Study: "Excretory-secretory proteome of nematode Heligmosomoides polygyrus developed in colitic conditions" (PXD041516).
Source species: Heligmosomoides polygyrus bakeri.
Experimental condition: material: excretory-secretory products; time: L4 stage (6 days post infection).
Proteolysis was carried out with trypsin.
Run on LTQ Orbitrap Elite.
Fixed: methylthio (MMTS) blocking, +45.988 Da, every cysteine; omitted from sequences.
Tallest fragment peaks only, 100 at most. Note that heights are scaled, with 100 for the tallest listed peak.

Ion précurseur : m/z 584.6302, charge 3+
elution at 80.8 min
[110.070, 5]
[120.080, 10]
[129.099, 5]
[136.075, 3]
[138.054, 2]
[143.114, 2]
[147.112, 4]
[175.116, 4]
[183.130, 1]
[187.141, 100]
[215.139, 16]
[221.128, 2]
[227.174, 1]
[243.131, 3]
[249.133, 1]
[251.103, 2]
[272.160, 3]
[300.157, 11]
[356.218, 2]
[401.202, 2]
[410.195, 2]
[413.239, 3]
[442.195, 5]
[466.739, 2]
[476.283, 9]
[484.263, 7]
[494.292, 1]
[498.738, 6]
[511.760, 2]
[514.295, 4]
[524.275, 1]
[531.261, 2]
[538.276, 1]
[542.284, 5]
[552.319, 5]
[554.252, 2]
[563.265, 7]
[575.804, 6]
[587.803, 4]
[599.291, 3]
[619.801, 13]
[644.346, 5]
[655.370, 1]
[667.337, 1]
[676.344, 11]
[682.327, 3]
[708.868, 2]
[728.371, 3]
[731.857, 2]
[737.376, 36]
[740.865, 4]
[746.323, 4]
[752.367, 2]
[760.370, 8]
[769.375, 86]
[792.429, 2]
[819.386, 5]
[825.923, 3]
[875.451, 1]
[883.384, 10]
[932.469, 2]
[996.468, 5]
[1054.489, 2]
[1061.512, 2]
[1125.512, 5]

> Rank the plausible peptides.
TIGELLEIHM[+15.9949]DHTAR
Certainty: almost certain, 99%

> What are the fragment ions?
110.070	H immonium
175.116	y1+
187.141	a2+
215.139	b2+
227.174	internal-LL
272.160	b3+
300.157	internal-IGE
356.218	internal-ELL
401.202	b4+
410.195	y7-CH4SO++
413.239	internal-IGEL
442.195	y7++
466.739	y8-CH4SO++
484.263	y4+
498.738	y8++
531.261	y9-CH4SO++
554.252	y9-H2O++
563.265	y9++
587.803	y10-CH4SO++
599.291	y5+
619.801	y10++
644.346	y11-CH4SO++
667.337	y11-H2O++
676.344	y11++
682.327	y6-CH4SO+
708.868	y12-CH4SO++
731.857	y12-H2O++
737.376	y13-CH4SO++
740.865	y12++
746.323	y6+
760.370	y13-H2O++
769.375	y13++
819.386	y7-CH4SO+
825.923	y14++
883.384	y7+
932.469	y8-CH4SO+
996.468	y8+
1061.512	y9-CH4SO+
1125.512	y9+

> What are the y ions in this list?
y1, y4, y5, y6, y7, y8, y9, y10, y11, y12, y13 and y14.

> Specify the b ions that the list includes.
b2, b3 and b4.

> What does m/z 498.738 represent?
Peak at m/z 498.738, assigned y8++: the last 8 residues (IHMDHTAR), charge 2+.

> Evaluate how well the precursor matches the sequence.
Theory gives m/z 584.6297; the error is then +0.9 ppm.